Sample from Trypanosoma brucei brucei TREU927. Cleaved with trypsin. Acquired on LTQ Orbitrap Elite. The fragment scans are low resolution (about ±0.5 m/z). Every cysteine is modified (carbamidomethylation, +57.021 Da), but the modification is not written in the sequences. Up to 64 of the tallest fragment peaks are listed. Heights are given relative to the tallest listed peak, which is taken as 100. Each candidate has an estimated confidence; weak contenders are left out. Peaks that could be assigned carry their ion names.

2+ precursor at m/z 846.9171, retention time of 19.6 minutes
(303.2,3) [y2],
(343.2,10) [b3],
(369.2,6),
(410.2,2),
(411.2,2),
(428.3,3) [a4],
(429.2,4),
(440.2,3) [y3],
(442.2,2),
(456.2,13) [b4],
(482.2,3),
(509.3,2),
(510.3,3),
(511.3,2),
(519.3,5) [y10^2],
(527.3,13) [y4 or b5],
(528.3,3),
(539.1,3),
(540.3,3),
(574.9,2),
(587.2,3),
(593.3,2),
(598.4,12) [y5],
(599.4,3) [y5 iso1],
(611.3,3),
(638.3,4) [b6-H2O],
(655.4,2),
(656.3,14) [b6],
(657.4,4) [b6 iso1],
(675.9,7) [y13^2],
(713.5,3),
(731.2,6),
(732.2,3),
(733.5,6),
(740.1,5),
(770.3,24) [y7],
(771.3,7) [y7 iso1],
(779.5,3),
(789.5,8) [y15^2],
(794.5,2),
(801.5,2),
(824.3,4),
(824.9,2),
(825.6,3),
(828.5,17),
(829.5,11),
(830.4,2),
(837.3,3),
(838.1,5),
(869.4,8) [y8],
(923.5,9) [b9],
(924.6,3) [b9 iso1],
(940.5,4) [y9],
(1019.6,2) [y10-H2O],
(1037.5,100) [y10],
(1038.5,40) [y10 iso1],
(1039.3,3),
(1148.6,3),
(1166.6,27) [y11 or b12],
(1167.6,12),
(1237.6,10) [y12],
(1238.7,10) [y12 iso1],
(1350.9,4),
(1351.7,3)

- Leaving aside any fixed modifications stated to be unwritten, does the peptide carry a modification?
  Nope.

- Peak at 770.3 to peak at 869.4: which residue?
  Difference 99.1, in line with valine (V) (residue mass 99.1).

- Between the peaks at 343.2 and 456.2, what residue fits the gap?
  The gap comes to 113.0. The residue that fits is leucine or isoleucine (L/I), residue mass 113.1.

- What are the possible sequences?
  DVQLAEPAVGDASHQR (almost certain)

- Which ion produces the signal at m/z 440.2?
  What appears at m/z 440.2 is y3, namely the last 3 residues (HQR), charge 1+.

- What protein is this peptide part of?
  Chaperone protein DNAJ, putative (Tb06.4M18.1050, Q584Q8), residues 325 to 340.

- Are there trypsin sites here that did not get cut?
  The peptide contains none.

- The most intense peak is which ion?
  Identity of m/z 1037.5: y10 - the last 10 residues (PAVGDASHQR), charge 1+.